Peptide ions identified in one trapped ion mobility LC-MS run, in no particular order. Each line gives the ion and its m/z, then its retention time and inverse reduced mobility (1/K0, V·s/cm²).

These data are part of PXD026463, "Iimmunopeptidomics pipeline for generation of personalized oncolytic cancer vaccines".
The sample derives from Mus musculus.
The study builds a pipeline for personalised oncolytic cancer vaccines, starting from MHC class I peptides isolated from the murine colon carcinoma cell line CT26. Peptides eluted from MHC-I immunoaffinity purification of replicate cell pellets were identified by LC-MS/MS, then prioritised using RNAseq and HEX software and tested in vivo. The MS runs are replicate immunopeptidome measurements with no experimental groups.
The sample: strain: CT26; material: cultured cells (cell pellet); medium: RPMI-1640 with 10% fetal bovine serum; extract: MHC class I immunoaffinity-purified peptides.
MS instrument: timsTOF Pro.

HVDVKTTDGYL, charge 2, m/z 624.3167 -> 1/K0 0.980, RT 14.4 min
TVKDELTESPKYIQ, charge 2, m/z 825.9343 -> 1/K0 1.119, RT 16.1 min
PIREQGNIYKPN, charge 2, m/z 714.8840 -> 1/K0 1.039, RT 13.3 min
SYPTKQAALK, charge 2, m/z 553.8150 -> 1/K0 0.914, RT 9.1 min
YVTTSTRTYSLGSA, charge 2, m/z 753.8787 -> 1/K0 1.037, RT 15.2 min
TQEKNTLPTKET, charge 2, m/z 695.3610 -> 1/K0 1.003, RT 9.6 min
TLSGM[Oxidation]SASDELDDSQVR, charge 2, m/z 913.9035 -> 1/K0 1.129, RT 15.3 min
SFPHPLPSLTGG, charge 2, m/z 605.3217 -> 1/K0 0.928, RT 21.4 min
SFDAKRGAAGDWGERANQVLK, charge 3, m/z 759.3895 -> 1/K0 0.978, RT 15.1 min
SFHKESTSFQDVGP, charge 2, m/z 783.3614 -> 1/K0 1.048, RT 13.7 min
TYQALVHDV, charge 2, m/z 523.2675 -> 1/K0 0.867, RT 16.7 min
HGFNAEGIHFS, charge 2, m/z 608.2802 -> 1/K0 0.937, RT 17.3 min
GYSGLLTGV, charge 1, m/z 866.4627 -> 1/K0 1.075, RT 23.9 min
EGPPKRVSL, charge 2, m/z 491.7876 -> 1/K0 0.883, RT 11.0 min
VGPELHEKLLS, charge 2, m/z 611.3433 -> 1/K0 0.944, RT 16.0 min
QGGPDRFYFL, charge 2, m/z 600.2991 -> 1/K0 0.928, RT 24.4 min